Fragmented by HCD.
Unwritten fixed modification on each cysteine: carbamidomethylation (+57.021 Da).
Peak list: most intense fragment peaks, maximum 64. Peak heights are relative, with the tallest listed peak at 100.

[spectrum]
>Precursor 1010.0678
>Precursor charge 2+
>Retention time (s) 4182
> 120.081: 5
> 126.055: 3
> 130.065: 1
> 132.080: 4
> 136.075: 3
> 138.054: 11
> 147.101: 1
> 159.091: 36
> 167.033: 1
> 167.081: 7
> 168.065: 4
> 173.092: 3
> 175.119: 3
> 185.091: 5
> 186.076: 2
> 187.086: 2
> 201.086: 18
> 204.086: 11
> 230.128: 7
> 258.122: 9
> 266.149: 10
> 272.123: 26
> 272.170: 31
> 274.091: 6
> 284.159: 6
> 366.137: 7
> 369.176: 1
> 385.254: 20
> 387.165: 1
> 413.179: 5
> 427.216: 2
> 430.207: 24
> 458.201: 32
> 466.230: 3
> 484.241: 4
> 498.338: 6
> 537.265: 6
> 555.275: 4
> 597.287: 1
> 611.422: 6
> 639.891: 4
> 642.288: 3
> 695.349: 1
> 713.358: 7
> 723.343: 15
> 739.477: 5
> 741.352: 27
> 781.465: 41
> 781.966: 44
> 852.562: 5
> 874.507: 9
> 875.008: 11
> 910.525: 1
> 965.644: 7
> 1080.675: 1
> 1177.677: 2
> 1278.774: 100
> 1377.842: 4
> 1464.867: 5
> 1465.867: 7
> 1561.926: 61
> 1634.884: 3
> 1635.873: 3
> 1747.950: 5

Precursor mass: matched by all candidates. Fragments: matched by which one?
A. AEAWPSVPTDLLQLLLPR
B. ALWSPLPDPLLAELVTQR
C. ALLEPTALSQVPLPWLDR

Answer A: AEAWPSVPTDLLQLLLPR.

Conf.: very high
Marked peaks: immonium W = 159.091, int PS-H2O = 167.081, a2 = 173.092, y1 = 175.119, int PS = 185.091, b2 = 201.086, int AW-CO = 230.128, int AW = 258.122, int PSV-H2O = 266.149, b3 = 272.123, y2 = 272.170, int PSV = 284.159, y3 = 385.254, int EAW = 387.165, int PTDL = 427.216, a4 = 430.207, b4 = 458.201, y4 = 498.338, int PSVPTD = 597.287, y5 = 611.422, y11^2+ = 639.891, b6 = 642.288, a7 = 713.358, b7-H2O = 723.343, y6 = 739.477, b7 = 741.352, y14^2+ = 781.465, y14^2+ M+1 = 781.966, y7 = 852.562, y15^2+ = 874.507, y15^2+ M+1 = 875.008, y8 = 965.644, y9 = 1080.675, y11 = 1278.774, y12 = 1377.842, y13 = 1464.867, y13 M+1 = 1465.867, y14 = 1561.926, b15 = 1634.884, b16 = 1747.950